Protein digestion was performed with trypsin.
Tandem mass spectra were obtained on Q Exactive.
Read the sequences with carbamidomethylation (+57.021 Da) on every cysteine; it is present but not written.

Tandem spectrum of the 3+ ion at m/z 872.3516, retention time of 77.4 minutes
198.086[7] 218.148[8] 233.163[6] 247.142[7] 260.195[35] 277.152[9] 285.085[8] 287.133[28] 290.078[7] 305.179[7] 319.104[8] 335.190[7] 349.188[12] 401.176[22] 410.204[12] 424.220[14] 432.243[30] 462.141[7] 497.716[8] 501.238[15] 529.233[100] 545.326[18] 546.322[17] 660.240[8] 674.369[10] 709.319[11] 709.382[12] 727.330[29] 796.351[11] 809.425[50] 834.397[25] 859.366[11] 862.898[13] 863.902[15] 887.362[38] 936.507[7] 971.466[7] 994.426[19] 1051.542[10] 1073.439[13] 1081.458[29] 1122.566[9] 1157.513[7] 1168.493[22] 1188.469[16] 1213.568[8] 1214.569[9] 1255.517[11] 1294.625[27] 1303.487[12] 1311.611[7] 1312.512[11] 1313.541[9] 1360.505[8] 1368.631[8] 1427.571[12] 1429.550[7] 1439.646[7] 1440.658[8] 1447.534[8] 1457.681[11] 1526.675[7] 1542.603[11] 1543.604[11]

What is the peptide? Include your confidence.
RDEQPTCWDDGSSSCCELGDLK
Est. probability: 0.99

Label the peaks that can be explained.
[(260.195, "y2"), (432.243, "y4"), (545.326, "y5"), (674.369, "y6"), (834.397, "y7"), (994.426, "y8"), (497.716, "y8++"), (1081.458, "y9"), (1168.493, "y10"), (1255.517, "y11"), (1427.571, "y13"), (1542.603, "y14"), (401.176, "b3"), (529.233, "b4"), (727.330, "b6"), (887.362, "b7"), (1073.439, "b8"), (1188.469, "b9"), (1303.487, "b10"), (1360.505, "b11"), (1447.534, "b12"), (709.319, "b6-H2O"), (501.238, "a4"), (859.366, "a7"), (290.078, "int CE"), (462.141, "int CWD"), (660.240, "int PTCWD"), (1543.604, "y14 isotope")]

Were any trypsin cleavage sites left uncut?
Count: 1. Location: after R1.

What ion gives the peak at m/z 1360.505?
m/z 1360.505 is assigned as b11, that is, the first 11 residues (RDEQPTCWDDG), charge 1+.

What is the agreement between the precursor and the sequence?
The error is -1.5 ppm relative to the theoretical m/z of 872.3529.

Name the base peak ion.
The peak at m/z 529.233 comes from b4, that is, the first 4 residues (RDEQ), charge 1+.